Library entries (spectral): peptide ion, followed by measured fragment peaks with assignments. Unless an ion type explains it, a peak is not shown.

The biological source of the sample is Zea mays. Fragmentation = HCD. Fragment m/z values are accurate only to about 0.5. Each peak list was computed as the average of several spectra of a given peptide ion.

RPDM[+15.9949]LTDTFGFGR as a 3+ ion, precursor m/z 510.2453
185.2	35.8 "b3^2"
232.2	10.9 "y2"
254.2	21.3 "b2"
436.3	100.0 "y4"
473.6	10.1 "b8^2"
583.4	51.0 "y5"
629.5	27.0 "b5"
638.6	6.8 "y11^2"
730.5	13.9 "b6"
781.5	29.1 "y7-18"
799.5	35.5 "y7"
845.5	26.1 "b7"
846.5	12.5 "b7 iso1"
Certainty: very high

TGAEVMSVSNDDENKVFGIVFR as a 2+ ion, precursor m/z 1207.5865
175.1	47.9 "y1"
322.2	26.1 "y2"
331.1	20.1 "a4"
359.1	100.0 "b4"
421.2	47.8 "y3"
440.2	27.8 "b5-18"
458.2	66.2 "b5"
571.2	21.9 "b6-18"
589.3	20.8 "b6"
591.3	44.6 "y5"
676.3	13.3 "b7"
738.4	93.8 "y6"
739.4	27.8 "y6 iso1"
757.4	18.5 "b8-18"
837.5	50.3 "y7"
838.5	20.4 "y7 iso1"
913.6	35.1 "y16^2"
965.6	18.8 "y8"
970.0	14.4 "y17-18^2"
1028.6	29.2 "y18^2"
1079.6	30.3 "y9"
1190.7	15.7 "y10-18"
1323.7	36.7 "y11"
1324.6	15.1 "y11 iso1"
1438.8	23.0 "y12"
1439.7	12.3 "y12 iso1"
1552.8	22.5 "y13"
1622.9	14.7 "y14-17"
1639.9	86.7 "y14"
1640.8	43.4 "y14 iso1"
1738.9	13.6 "y15"
1739.9	14.1 "y15 iso1"
1825.9	27.9 "y16"
1827.0	14.3 "y16 iso1"
1956.9	12.2 "y17"
Certainty: very high

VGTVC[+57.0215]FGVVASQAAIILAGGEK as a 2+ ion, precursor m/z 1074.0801
120.2	23.6 "F immonium"
129.1	19.7 "a2 or y1-18"
157.0	22.0 "b2"
240.1	53.5 "b3-18"
258.1	36.0 "b3"
329.1	22.0 "a4"
339.2	28.6 "b4-18"
357.1	21.0 "b4"
373.1	19.8 "y4-17"
390.1	46.4 "y4"
461.2	60.9 "y5"
574.3	64.8 "y6"
575.3	23.9 "y6 iso1"
646.2	19.0 "b6-18"
687.4	56.7 "y7"
688.3	20.5 "y7 iso1"
703.3	33.8 "b7-18"
721.3	29.7 "b7"
800.4	29.1 "y8"
802.3	32.0 "b8-18"
871.5	30.9 "y9"
942.5	34.2 "y10"
943.5	18.2 "y10 iso1"
1070.5	23.4 "y11"
1157.6	68.4 "y12"
1158.6	39.8 "y12 iso1"
1228.6	100.0 "y13"
1229.6	74.3 "y13 iso1"
1327.7	99.6 "y14"
1328.7	69.1 "y14 iso1"
1483.8	47.0 "y16"
1484.8	43.0 "y16 iso1"
1630.9	19.1 "y17"
1631.9	18.6 "y17 iso1"
Certainty: very high

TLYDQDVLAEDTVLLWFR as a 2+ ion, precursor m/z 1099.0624
136.0	40.1 "Y immonium"
175.1	39.5 "y1"
187.2	41.9 "a2"
215.2	32.6 "b2"
322.3	20.5 "y2"
508.4	36.0 "y3"
621.4	31.9 "y4"
734.5	25.9 "y5"
934.7	34.2 "y7"
1002.6	16.8 "b9-17"
1049.7	34.3 "y8"
1090.4	35.7 "parent-18^2"
1178.7	54.5 "y9"
1179.7	19.9 "y9 iso1"
1249.7	100.0 "y10"
1250.7	42.6 "y10 iso1"
1362.8	87.3 "y11"
1363.9	39.0 "y11 iso1"
1461.9	27.6 "y12"
1463.0	21.9 "y12 iso1"
1577.0	24.7 "y13"
Certainty: very high